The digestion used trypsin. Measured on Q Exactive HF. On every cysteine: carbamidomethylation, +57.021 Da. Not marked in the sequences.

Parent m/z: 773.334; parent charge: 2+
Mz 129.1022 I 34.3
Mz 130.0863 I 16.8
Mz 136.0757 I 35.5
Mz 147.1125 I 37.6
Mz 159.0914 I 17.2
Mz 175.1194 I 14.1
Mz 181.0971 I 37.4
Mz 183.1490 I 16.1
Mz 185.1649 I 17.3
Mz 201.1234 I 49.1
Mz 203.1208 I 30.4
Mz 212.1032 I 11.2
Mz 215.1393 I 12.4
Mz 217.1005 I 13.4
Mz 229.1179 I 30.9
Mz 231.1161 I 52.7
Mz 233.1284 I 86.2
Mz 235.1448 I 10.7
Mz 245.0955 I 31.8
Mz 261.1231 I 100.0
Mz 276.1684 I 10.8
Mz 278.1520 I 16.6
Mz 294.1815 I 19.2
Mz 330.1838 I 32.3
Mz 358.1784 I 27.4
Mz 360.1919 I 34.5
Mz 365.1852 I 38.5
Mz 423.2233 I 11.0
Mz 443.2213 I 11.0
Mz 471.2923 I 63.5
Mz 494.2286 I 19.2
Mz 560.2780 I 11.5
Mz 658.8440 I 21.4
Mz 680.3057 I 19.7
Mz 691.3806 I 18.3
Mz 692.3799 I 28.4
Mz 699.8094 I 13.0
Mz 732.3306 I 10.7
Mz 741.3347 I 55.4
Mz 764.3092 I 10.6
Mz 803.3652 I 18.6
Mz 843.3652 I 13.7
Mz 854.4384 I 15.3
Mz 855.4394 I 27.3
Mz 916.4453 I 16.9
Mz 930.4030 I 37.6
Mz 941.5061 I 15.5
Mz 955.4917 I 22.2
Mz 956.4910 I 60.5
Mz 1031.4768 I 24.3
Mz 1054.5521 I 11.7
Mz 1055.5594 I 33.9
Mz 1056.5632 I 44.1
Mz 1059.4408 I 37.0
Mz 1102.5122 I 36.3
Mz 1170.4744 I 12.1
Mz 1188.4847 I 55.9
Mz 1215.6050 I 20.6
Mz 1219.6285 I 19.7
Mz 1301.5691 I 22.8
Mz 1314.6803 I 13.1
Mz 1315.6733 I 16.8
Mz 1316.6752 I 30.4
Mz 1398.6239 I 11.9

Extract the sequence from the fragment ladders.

A precursor at m/z 773.334 with charge 2+ means a neutral mass of 1544.653 Da.

y series, read from the C-terminus, starting from water plus a proton (19.018):
y1 147.1125: +128.0947 = K
y2 278.1520: +131.0395 = M
y3 365.1852: +87.0332 = S
y4 494.2286: +129.0434 = E
y5 680.3057: +186.0771 = W
y6 843.3652: +163.0595 = Y
y7 930.4030: +87.0378 = S
y8 1059.4408: +129.0378 = E
y9 1188.4847: +129.0439 = E
y10 1301.5691: +113.0844 = L/I
y11 1398.6239: +97.0548 = P
The gap from the last y ion to the whole peptide (MH+) is 147.04, which corresponds to M(+15.99)

For the b series, read from the N-terminus and start from a proton (1.007):
b2 245.0955: +244.0882 = tentatively D + E, or M(+15.99) + P, order unknown
b3 358.1784: +113.0829 = L/I

Assigned peptide M[+15.9949]PLEESYWESMK, theoretical mass 1544.653 Da. The masses do not tell L from I, so that choice is not read from the ladders.

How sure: 0.90
Also possible: M[+15.9949]PLEESYWDTMK 0.05
Annotated peaks, taking the likeliest candidate: 147.1125 (y(1)), 278.1520 (y(2)), 365.1852 (y(3)), 494.2286 (y(4)), 680.3057 (y(5)), 843.3652 (y(6)), 930.4030 (y(7)), 1059.4408 (y(8)), 1188.4847 (y(9)), 1301.5691 (y(10)), 1398.6239 (y(11)), 699.8094 (y(11)(2+)), 245.0955 (b(2)), 358.1784 (b(3)), 129.1022 (y(1)-H2O), 130.0863 (y(1)-NH3), 261.1231 (y(2)-NH3), 1170.4744 (y(9)-H2O), 181.0971 (b(2)-CH4SO), 294.1815 (b(3)-CH4SO), 423.2233 (b(4)-CH4SO), 217.1005 (a(2)), 330.1838 (a(3)), 741.3347 (p-CH4SO(2+)), 136.0757 (immonium Y), 159.0914 (immonium W)